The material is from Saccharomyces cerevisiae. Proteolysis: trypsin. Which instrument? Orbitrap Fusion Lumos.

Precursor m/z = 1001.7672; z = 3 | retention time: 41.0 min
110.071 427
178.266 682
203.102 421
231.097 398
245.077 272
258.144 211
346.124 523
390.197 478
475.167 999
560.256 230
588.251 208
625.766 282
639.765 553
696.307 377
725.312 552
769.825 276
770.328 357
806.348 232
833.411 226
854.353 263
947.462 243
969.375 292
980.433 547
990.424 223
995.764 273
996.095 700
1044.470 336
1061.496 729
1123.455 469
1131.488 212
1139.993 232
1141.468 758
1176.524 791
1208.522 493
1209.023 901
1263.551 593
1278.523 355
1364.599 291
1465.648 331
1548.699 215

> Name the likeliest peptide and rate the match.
{"TEDEIHEDTAHLM(+15.99)TTSN(+0.98)NNSNNKNEK": 0.95}

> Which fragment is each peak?
m/z 390.20: y3 +NEK
m/z 833.41: y7
m/z 947.46: y8 +N
m/z 1061.50: y9 +N
m/z 1176.52: y10 +N(+0.98)
m/z 1263.55: y11 +S
m/z 1364.60: y12 +T
m/z 1465.65: y13 +T
m/z 1139.99: y20++
m/z 1208.52: y21++ +H
m/z 231.10: b2 +TE
m/z 346.12: b3 +D
m/z 475.17: b4 +E
m/z 588.25: b5 +I
m/z 725.31: b6 +H
m/z 854.35: b7 +E
m/z 969.38: b8 +D
m/z 1141.47: b10 +TA
m/z 1278.52: b11 +H
m/z 639.77: b11++
m/z 696.31: b12++ +L
m/z 769.83: b13++ +M(+15.99)
m/z 258.14: y2-H2O
m/z 1044.47: y9-NH3
m/z 1131.49: y20-NH3++
m/z 1123.46: b10-H2O
m/z 203.10: a2
m/z 560.26: a5
m/z 980.43: precursor-CH4SO+++
m/z 995.76: precursor-H2O+++
m/z 996.10: precursor-NH3+++
m/z 245.08: ED internal
m/z 110.07: immonium H
m/z 770.33: b13++ M+1
m/z 1209.02: y21++ M+1

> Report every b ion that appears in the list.
b2, b3, b4, b5, b6, b7, b8, b10, b11, b12 and b13.

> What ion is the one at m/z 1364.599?
You are looking at y12 at m/z 1364.599, which corresponds to the last 12 residues (TSNNNSNNKNEK), charge 1+.

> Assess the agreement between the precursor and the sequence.
The calculated m/z is 1001.7671, so the error is +0.1 ppm.

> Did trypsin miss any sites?
After K23; 1 in total.